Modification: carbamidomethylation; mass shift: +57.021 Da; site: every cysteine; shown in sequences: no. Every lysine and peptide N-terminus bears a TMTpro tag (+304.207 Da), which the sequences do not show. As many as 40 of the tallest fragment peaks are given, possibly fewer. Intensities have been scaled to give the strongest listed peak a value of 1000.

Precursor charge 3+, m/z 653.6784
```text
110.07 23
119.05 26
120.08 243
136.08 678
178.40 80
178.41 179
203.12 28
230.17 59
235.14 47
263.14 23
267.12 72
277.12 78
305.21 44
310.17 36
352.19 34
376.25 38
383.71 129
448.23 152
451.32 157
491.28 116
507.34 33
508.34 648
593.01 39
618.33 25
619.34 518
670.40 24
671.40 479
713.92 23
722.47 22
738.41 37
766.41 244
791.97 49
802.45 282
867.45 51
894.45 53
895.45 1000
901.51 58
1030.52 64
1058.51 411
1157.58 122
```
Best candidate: ADQFEYVMYGK
Conf.: 99%
Runners-up: none in contention
PTMs: only the fixed ones
Theoretical neutral mass: 1958.0105 Da
Intensity explained: 83%
Backbone bonds with an ion: 10 of 10
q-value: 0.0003
Source protein: DNA-directed RNA polymerases I, II, and III subunit RPABC3 (POLR2H, P52434)
Taxon: Homo sapiens
Order not fixed by the main ion series: none
Matched peaks: 120.08 -> immonium F, 136.08 -> immonium Y, 235.14 -> internal YV-CO, 263.14 -> internal YV, 277.12 -> internal FE, 305.21 -> intact tag, 376.25 -> b_1, 451.32 -> y_1, 491.28 -> b_2, 508.34 -> y_2, 619.34 -> b_3, 671.40 -> y_3, 738.41 -> a_4, 766.41 -> b_4, 802.45 -> y_4, 867.45 -> a_5, 895.45 -> b_5, 901.51 -> y_5, 1030.52 -> a_6, 1058.51 -> b_6, 1157.58 -> b_7

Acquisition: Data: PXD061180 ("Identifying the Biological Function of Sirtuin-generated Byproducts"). Sample source (organism): Homo sapiens. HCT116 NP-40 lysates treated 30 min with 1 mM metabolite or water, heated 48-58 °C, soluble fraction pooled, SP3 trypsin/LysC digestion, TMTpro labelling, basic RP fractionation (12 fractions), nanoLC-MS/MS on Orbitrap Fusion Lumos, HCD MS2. The sample: strain: HCT116; material: cell lysate; extract: soluble fraction after 48-58 °C heat gradient; multiplexed treatments: water control, O-acetyl-ADP-ribose, ADP-ribose, nicotinamide, NAD, AMP (1 mM each). Protease for the digest: trypsin. Instrument used: Orbitrap Fusion Lumos. Fragmentation used: HCD.